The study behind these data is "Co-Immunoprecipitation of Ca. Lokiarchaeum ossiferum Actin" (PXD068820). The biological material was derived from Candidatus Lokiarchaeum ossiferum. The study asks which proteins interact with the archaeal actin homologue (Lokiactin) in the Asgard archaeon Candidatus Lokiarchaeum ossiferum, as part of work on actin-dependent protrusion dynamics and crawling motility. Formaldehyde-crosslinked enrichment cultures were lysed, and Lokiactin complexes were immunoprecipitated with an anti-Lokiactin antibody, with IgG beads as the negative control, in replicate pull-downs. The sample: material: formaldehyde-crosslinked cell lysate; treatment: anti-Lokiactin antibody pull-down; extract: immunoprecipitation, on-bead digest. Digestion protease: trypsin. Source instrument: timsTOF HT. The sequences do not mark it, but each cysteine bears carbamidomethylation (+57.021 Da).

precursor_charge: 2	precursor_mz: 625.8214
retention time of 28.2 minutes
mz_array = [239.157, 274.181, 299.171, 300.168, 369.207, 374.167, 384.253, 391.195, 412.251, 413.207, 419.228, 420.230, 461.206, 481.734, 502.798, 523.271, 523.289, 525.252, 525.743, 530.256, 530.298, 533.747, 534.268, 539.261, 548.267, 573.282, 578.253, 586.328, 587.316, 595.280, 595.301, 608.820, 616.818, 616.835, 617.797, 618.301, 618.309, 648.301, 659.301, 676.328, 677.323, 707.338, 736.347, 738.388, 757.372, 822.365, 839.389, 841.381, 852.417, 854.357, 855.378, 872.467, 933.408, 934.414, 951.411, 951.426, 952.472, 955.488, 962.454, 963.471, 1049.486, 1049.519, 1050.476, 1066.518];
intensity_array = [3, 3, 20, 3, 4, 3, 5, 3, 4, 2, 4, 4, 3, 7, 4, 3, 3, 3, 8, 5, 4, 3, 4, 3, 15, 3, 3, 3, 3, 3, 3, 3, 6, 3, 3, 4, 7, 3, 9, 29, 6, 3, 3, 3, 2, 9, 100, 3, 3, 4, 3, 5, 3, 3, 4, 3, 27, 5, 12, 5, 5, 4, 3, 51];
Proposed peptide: AINIYQENASK [0.99]
Modified residues: none | Error: -1.6 ppm | Share of listed intensity explained: 61% | Cleavages seen: 6 of 10 | Neutral mass: 1249.628 Da
What each peak is: y(4) (419.228) | y(5) (548.267) | y(6) (676.328) | y(7) (839.389) | y(8) (952.472) | y(9) (1066.518) | b(3) (299.171) | b(4) (412.251) | y(5)-H2O (530.256) | y(6)-NH3 (659.301) | y(7)-NH3 (822.365) | y(9)-NH3 (1049.486) | y(9)-NH3(2+) (525.252) | prec-H2O(2+) (616.818) | NIY internal (391.195)